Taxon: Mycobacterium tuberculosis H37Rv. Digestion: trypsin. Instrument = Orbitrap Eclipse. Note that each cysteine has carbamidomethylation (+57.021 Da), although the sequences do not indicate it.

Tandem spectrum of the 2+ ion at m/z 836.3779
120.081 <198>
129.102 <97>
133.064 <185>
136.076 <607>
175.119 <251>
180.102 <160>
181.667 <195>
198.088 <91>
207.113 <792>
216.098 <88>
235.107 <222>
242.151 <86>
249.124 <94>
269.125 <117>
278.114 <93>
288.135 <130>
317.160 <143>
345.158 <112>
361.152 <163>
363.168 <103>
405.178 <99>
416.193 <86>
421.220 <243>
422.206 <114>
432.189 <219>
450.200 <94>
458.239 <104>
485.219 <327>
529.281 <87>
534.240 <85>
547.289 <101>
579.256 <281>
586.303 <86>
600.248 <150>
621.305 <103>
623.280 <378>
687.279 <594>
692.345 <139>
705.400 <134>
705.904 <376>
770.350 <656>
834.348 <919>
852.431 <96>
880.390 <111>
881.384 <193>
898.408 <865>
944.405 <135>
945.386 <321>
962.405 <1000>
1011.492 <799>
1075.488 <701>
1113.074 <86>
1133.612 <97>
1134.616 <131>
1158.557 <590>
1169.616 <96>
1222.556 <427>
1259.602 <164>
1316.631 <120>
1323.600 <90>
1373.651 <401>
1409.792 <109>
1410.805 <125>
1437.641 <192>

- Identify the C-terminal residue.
  Arginine, written R.

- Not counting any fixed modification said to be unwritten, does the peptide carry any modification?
  Reportable modification: yes; oxidation on M13.

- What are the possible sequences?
  AYGGTFLQFSDYM[Oxidation]R [99%]

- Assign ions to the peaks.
  F immonium (120.081), Y immonium (136.076), y1 (175.119), internal GGT-H2O (198.088), a2 (207.113), internal GGT (216.098), b2 (235.107), internal LQ (242.151), internal TF (249.124), internal YGG (278.114), internal QFS-H2O (345.158), internal QFS (363.168), y3-CH4SO (421.220), a5 (422.206), b5-H2O (432.189), b5 (450.200), y3 (485.219), b6-H2O (579.256), y4 (600.248), y5-CH4SO (623.280), y5 (687.279), b7-H2O (692.345), y6-CH4SO (770.350), y6 (834.348), y7-CH4SO (898.408), y7-H2O (944.405), y7-NH3 (945.386), y7 (962.405), y8-CH4SO (1011.492), y8 (1075.488), y9-CH4SO (1158.557), y9 (1222.556), y10-CH4SO (1259.602), y11-CH4SO (1316.631), y10 (1323.600), y12-CH4SO (1373.651), y12 (1437.641)

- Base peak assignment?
  The signal at m/z 962.405 corresponds to y7, namely the last 7 residues (QFSDYMR), charge 1+.